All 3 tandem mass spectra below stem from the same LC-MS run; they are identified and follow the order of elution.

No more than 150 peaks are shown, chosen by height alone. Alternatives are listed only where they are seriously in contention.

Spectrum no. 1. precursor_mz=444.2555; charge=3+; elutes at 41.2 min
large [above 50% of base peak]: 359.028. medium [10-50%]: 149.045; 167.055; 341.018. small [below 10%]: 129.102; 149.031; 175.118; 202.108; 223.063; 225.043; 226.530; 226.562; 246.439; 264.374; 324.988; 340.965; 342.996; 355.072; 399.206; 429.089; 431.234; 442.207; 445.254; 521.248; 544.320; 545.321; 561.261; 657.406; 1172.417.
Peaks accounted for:
175.118	y1
431.234	y4
544.320	y5
657.406	y6
561.261	b5
545.321	y5 iso1
Possible sequences:
1. MKDSVIIINAAR: 90%

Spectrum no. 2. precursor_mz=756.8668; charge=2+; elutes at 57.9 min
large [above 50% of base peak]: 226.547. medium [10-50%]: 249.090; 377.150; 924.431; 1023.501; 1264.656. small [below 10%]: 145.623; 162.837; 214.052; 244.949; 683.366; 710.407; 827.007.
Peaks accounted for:
924.431	y7
1023.501	y8
1264.656	y11
249.090	b2
377.150	b4
Possible sequences:
1. TM(ox)GAIVEQLYDEK: 90%

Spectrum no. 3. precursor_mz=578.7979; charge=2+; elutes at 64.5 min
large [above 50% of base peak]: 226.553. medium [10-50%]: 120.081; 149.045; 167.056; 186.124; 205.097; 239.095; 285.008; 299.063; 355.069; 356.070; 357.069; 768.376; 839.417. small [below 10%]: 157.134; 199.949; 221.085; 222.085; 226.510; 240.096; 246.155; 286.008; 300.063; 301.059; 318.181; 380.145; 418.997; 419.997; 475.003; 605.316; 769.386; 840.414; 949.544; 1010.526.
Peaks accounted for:
605.316	y5
768.376	y6
839.417	y7
205.097	b2
318.181	b3
380.145	int YTD
120.081	immonium F
769.386	y6 iso1
840.414	y7 iso1
Possible sequences:
1. FGLAYTDLEK: 90%

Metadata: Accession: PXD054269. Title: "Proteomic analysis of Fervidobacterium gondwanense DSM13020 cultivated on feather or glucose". The sample was taken from Fervidobacterium gondwanense DSM 13020. Experimental condition: strain: DSM 13020; genome: CP126501. Protein digestion was performed with trypsin. The instrument used was Orbitrap Exploris 480.